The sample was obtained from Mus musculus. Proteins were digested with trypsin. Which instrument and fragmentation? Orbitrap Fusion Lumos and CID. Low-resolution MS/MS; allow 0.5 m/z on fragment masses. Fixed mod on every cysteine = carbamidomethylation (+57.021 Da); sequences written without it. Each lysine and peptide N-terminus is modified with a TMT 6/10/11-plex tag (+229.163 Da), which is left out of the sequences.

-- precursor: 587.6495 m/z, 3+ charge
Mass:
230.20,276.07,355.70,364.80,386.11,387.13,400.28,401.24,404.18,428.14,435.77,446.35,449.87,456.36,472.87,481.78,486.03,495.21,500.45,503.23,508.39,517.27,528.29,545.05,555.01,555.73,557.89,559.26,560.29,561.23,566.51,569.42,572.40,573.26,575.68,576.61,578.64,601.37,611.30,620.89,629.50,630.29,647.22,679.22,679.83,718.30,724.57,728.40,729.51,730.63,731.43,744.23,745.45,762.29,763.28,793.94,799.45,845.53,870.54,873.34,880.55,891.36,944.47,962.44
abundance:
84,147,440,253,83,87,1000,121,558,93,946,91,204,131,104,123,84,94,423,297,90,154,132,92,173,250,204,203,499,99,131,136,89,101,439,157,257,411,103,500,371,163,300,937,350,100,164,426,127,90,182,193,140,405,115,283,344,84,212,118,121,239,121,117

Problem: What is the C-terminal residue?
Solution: Arginine, symbol R.

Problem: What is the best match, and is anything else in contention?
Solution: NALTVAAEDSGVQTR (almost certain, 99%)

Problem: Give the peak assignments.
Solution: {"276.07": "y2", "387.13": "y3-NH3 or a2", "404.18": "y3", "435.77": "b7^2", "446.35": "y8^2", "481.78": "y9^2", "500.45": "b8^2", "503.23": "y4", "517.27": "y10^2", "528.29": "b3", "557.89": "b9^2 or y11-H2O^2", "560.29": "y5", "561.23": "y5 isotope", "601.37": "b10^2", "611.30": "b4-H2O", "620.89": "b11-H2O^2", "647.22": "y6", "679.22": "b12^2", "728.40": "b5", "729.51": "b5 isotope", "762.29": "y7", "763.28": "y7 isotope", "793.94": "b14^2", "799.45": "b6", "870.54": "b7", "891.36": "y8", "962.44": "y9"}